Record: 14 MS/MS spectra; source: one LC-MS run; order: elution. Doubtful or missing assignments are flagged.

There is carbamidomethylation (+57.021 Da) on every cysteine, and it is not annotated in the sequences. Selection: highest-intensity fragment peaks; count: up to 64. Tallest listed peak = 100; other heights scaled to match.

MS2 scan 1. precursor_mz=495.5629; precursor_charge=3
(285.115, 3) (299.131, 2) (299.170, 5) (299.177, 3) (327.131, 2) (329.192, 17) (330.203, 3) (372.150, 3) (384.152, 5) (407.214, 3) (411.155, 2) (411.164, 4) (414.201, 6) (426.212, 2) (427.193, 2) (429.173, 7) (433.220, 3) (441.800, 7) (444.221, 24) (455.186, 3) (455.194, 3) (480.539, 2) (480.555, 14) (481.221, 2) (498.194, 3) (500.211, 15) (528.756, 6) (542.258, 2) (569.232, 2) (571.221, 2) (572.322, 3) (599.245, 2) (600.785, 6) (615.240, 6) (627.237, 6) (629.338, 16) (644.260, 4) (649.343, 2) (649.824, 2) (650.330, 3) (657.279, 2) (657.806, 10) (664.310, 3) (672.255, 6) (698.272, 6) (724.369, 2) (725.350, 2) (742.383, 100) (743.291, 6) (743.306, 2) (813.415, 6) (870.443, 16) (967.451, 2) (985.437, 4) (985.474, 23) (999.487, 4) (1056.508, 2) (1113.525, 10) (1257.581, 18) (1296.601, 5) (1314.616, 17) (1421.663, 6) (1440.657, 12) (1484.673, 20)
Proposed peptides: unknown

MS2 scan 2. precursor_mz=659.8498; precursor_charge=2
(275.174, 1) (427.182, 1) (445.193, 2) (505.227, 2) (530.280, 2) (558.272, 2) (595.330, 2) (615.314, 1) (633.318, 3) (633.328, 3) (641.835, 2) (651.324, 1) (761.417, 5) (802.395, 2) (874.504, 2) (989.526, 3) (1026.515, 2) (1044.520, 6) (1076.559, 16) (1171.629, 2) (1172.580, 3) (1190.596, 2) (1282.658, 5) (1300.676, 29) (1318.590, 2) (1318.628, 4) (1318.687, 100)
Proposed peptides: no peptide assigned

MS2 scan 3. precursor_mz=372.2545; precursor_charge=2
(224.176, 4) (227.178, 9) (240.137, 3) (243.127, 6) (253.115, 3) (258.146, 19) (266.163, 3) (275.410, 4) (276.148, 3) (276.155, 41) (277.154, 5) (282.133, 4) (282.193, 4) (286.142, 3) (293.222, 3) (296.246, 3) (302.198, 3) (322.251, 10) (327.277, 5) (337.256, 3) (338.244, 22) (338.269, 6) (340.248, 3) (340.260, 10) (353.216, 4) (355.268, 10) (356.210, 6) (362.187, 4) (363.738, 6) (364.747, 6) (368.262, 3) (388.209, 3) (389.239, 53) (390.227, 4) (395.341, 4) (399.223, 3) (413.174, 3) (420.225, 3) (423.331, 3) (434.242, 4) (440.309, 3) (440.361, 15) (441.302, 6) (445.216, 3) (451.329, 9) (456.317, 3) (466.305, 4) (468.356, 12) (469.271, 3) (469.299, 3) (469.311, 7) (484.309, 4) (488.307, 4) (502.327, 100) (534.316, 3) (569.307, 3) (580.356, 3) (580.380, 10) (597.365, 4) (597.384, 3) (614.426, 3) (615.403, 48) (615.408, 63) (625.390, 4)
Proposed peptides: unidentified

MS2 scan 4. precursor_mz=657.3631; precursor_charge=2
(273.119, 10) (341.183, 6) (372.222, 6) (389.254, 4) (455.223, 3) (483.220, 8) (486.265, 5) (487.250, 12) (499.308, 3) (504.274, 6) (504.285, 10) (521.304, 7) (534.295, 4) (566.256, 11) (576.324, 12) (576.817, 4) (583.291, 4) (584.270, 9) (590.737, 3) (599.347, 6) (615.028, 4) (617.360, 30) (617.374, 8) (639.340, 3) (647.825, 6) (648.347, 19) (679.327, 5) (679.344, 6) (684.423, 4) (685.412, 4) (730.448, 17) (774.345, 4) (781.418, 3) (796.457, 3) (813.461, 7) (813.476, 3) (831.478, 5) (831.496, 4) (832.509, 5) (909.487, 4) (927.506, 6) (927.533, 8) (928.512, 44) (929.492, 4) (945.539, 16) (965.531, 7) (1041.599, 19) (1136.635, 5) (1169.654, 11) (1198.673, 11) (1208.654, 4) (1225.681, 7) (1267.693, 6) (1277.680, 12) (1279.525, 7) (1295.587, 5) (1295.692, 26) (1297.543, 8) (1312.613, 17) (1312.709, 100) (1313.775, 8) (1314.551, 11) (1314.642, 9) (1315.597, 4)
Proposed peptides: {"VYPSHLIDLEK": "40%"}
Peak assignments:
m/z 486.265: y4-18
m/z 487.250: y4-17
m/z 504.274: y4
m/z 599.347: y5-18
m/z 617.360: y5
m/z 648.347: p-18^2
m/z 679.344: b6-18
m/z 730.448: y6

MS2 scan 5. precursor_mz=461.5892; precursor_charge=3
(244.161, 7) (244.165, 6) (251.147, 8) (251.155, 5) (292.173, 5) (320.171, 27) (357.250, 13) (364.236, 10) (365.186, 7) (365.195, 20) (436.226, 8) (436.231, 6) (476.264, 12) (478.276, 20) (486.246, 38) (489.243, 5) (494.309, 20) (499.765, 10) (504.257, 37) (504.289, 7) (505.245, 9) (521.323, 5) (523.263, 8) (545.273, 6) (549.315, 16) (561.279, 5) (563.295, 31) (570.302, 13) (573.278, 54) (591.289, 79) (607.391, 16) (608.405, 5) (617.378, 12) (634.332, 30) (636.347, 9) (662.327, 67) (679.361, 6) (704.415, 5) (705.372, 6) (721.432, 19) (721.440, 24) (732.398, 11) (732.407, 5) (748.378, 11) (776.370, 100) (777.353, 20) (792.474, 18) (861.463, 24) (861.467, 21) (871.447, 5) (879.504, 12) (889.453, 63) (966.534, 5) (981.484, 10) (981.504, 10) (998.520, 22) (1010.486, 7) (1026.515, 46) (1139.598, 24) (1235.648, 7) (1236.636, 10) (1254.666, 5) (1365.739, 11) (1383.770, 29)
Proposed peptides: no confident match

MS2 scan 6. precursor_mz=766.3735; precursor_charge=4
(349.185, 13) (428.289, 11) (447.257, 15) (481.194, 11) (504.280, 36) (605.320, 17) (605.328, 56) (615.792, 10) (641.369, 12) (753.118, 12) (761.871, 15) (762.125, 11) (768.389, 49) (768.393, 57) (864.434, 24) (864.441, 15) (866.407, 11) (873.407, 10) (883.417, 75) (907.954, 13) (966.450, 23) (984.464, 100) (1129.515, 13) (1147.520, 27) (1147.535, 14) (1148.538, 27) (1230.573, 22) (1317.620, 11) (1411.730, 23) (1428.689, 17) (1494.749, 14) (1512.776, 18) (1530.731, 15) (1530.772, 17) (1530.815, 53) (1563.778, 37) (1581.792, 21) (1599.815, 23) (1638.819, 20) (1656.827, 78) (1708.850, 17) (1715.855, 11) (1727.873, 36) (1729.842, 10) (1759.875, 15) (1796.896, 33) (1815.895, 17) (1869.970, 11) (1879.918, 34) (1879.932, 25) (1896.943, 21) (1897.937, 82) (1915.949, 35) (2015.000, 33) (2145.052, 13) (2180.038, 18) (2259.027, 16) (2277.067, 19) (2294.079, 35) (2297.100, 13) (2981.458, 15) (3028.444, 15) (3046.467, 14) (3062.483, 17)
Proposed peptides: no peptide assigned

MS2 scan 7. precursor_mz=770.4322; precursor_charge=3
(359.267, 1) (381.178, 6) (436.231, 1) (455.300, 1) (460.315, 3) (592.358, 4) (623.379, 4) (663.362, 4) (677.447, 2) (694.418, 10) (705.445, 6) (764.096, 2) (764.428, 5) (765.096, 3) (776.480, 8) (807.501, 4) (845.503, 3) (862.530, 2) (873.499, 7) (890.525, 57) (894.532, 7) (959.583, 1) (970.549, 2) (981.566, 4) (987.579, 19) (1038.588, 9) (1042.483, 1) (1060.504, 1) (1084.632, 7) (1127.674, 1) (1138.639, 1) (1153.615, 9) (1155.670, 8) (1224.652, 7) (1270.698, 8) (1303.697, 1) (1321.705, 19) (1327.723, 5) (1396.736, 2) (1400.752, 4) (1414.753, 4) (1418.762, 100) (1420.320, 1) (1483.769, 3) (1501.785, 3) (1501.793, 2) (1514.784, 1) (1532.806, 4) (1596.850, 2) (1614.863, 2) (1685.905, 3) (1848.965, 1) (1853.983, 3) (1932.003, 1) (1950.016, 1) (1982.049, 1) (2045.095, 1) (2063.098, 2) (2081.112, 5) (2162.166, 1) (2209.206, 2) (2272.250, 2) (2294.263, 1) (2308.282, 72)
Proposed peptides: no peptide assigned
Some peaks fit a peptide that may have been co-isolated: VKVQHIANPPADGSSIAYTLVK, 3+, precursor 770.08. Ions: y3 359.267, b4 455.300, y4 460.315, b5 592.358, y5 623.379, y6 694.418, b6 705.445, b7 776.480, y7 807.501, b8 890.525, y8 894.532, y9 981.566, b9 987.579, y10 1038.588, b10 1084.632, y11 1153.615, b11 1155.670, y12 1224.652, b12 1270.698, y13 1321.705, b14 1414.753, b15 1501.785, b16 1614.863, b17 1685.905, b18 1848.965, y18 1853.983, b19 1950.016, b20 2063.098, y20 2081.112, b21 2162.166, y21 2209.206

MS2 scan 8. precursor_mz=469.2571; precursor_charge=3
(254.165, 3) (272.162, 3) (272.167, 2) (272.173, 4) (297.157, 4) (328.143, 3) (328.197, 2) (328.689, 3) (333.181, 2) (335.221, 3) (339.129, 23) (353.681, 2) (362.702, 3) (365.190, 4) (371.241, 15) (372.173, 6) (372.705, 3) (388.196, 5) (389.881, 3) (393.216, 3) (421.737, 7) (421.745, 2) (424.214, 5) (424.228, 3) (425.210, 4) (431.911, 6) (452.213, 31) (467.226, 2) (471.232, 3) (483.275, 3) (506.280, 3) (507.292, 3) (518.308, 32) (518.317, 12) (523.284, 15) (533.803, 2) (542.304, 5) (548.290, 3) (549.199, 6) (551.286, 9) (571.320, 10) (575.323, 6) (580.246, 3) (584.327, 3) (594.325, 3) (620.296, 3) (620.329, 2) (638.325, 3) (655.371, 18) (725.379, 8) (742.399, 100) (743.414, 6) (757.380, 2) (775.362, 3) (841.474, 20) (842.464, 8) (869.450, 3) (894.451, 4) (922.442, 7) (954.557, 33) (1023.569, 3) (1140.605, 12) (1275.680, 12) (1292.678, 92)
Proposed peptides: unassigned

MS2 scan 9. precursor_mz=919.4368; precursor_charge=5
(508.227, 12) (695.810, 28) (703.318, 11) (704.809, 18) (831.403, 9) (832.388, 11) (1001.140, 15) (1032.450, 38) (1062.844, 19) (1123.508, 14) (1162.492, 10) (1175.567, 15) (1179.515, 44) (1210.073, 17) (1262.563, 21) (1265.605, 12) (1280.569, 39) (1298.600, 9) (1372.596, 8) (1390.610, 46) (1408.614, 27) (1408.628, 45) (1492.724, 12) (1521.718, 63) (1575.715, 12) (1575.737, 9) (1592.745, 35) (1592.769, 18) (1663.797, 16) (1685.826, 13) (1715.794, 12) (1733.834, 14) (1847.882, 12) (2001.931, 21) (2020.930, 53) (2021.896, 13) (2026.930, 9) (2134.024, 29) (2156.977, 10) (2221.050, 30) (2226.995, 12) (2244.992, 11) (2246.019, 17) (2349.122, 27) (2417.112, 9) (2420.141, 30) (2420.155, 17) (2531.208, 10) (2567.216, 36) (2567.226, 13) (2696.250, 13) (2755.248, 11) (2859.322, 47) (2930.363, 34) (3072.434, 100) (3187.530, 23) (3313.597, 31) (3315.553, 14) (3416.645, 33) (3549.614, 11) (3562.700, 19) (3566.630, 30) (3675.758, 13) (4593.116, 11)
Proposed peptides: no confident match

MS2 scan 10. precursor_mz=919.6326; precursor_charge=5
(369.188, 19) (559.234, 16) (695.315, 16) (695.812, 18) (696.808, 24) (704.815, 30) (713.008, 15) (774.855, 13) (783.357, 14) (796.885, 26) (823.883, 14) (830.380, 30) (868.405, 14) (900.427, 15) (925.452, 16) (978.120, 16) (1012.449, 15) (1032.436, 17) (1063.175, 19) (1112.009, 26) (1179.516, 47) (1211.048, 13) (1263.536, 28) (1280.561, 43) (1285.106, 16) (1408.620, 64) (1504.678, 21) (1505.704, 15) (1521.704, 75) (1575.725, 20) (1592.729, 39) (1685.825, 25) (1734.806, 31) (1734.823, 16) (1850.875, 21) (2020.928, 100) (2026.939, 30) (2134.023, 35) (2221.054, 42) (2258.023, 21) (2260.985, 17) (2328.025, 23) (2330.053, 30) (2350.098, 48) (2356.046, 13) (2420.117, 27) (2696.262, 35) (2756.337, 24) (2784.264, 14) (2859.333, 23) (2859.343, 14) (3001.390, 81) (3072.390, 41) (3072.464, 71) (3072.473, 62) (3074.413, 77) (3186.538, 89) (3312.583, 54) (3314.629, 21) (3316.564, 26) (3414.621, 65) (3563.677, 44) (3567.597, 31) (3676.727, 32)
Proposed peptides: no peptide assigned

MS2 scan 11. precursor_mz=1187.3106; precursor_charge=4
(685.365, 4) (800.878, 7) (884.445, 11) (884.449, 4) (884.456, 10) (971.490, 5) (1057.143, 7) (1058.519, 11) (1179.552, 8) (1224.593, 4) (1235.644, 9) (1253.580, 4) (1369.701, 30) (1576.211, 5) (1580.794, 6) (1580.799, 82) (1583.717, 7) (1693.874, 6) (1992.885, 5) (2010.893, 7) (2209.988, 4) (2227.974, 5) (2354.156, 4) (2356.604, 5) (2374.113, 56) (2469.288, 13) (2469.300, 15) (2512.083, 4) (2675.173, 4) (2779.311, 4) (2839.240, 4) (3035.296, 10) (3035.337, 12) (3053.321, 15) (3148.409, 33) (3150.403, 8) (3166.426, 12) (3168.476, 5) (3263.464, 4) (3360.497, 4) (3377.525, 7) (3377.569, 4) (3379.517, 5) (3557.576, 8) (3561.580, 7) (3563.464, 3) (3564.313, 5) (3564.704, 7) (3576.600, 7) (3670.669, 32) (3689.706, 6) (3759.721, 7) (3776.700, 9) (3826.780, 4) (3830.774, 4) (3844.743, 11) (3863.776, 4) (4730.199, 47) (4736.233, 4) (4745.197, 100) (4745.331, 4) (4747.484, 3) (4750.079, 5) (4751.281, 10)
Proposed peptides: unassigned

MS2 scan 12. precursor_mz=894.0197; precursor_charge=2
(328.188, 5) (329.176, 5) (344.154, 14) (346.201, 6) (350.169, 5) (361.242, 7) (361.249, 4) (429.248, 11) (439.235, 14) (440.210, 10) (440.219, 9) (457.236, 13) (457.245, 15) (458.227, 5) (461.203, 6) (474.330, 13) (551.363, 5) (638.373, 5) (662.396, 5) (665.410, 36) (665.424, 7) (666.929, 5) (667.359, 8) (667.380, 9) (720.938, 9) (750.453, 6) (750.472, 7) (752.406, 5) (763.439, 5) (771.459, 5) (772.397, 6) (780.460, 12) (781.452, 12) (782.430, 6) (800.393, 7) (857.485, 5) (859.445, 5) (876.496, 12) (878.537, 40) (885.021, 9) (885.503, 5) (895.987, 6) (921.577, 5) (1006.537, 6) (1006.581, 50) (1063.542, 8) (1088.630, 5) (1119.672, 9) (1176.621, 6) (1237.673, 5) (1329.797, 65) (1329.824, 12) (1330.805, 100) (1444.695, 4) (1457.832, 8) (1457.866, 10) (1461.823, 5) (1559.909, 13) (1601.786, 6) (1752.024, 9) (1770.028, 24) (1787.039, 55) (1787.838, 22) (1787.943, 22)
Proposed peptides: unknown

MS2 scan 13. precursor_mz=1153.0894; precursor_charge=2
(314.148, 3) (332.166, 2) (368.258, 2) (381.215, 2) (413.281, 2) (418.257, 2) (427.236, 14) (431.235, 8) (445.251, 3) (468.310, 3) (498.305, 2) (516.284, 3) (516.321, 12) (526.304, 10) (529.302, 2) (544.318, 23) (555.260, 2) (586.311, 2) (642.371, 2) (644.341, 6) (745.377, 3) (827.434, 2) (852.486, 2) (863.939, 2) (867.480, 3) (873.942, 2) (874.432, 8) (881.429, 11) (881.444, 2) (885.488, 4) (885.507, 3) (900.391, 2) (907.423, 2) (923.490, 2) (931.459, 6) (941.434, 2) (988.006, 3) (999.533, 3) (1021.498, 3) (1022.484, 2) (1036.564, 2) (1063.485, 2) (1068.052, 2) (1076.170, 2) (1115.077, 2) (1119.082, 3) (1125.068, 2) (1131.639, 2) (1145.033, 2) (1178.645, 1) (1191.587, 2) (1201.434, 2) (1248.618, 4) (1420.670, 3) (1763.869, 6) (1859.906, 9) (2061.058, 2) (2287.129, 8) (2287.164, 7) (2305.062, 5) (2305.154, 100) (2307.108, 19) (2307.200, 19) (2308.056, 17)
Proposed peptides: unidentified

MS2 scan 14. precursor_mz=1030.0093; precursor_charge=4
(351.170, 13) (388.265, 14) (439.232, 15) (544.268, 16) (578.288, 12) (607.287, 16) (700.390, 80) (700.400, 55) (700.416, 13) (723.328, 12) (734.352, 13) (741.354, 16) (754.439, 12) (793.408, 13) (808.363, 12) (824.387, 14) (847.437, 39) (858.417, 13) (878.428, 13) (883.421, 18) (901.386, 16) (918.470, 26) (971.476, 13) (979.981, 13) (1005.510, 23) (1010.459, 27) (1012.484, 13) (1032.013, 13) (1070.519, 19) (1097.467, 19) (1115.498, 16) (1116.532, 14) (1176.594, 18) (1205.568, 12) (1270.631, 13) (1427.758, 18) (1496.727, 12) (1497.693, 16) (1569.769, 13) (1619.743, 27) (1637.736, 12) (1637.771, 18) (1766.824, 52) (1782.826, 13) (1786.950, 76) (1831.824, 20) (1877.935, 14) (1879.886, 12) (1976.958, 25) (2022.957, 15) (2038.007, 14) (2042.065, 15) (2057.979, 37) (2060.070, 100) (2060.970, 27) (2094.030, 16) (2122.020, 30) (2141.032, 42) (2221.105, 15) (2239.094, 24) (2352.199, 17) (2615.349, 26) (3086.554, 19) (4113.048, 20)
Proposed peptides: unassigned

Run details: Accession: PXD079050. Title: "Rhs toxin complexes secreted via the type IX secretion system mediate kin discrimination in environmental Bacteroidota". Sample from Chryseobacterium nematophagum. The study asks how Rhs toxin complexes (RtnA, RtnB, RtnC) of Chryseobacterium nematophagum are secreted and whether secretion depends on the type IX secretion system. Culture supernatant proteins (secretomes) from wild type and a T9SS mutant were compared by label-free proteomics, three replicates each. The sample: material: culture supernatant (secreted proteins); genotype: wild type; time: overnight culture; extract: TCA precipitation. Digestion protease: trypsin. The peptides were measured on timsTOF HT.